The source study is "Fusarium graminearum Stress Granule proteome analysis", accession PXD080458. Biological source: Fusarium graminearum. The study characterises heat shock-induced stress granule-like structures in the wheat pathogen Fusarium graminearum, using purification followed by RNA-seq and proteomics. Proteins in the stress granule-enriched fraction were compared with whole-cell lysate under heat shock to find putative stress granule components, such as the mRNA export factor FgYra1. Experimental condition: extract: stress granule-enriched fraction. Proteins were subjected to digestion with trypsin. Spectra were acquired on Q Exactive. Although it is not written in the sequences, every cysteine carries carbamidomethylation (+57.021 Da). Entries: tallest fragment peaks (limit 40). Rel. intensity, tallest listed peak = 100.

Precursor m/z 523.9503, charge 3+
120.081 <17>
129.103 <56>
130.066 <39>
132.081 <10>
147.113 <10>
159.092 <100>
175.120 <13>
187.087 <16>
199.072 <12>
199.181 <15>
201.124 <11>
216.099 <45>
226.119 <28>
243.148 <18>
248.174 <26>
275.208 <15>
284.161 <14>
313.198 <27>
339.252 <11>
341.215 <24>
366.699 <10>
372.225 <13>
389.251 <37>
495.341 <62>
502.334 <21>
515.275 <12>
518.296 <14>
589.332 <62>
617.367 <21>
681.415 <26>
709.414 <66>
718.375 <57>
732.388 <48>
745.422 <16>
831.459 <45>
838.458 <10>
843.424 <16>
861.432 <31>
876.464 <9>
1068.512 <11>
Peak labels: 129.10 a2 | 147.11 y1 | 159.09 W immonium | 243.15 internal-NK | 275.21 y2 | 313.20 b3 | 366.70 y6^2+ | 372.23 y3-NH3 | 389.25 y3 | 502.33 y4 | 617.37 y5 | 681.42 a6 | 709.41 b6 | 732.39 y6 | 838.46 b7 | 843.42 y7-H2O | 861.43 y7 | 1068.51 b9
Best hit: GVRPIWEDDINKK
How sure: 99%
Mass error: -1.3 ppm
Matched intensity: 49%
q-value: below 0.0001
Protein: Uncharacterized protein (FUG_LOCUS104012, A0A2H3G4X7)
Position in protein: 199-211
Species: Gibberella zeae
Measured neutral mass: 1568.829 Da
Looks chimeric with: TNLEAELTR, charge 2, m/z 523.78; its peaks: 175.12 y1 | 216.10 b2 | 518.30 y4 | 589.33 y5 | 718.38 y6 | 831.46 y7